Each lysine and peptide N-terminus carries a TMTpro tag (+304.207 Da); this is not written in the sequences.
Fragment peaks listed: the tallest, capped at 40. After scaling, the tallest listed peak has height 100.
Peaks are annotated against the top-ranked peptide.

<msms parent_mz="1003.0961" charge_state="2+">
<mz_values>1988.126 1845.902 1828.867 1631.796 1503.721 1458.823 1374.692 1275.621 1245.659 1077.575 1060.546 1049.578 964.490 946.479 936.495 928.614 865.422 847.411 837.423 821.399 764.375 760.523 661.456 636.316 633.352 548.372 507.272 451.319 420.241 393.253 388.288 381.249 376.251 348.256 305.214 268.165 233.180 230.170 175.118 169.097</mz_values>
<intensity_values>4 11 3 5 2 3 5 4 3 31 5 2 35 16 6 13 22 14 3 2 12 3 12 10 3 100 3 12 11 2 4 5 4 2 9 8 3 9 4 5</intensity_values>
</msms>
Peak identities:
451.32: y1 +K
548.37: y2 +P
661.46: y3 +I
760.52: y4 +V
928.61: y6 +PA
420.24: b1 +D
507.27: b2 +S
636.32: b3 +E
764.38: b4 +Q
865.42: b5 +T
964.49: b6 +V
1077.58: b7 +I
1245.66: b9 +PA
847.41: b5-H2O
946.48: b6-H2O
1060.55: b7-NH3
837.42: a5
936.50: a6
1049.58: a7
169.10: int PA
268.17: int PAV
381.25: int VIPA
305.21: tag ion
Likeliest peptide: DSEQTVIPAVIPK
Reliability: 99%
Other contenders: n/a
Mods: only the fixed ones
Mass error: +1.2 ppm
Protein: Serine/threonine-protein kinase WNK1 (Wnk1, P83741)
Protein's organism: Mus musculus
Residues whose order the peaks leave open: P8-A9

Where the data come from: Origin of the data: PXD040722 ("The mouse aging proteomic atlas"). organism=Mus musculus. Sample details: strain: C57BL/6J; genotype: wild type; mixed in run: ages 6, 15, 24 and 30 months. The protein sample was treated with trypsin for digestion. The instrument was Orbitrap Fusion Lumos.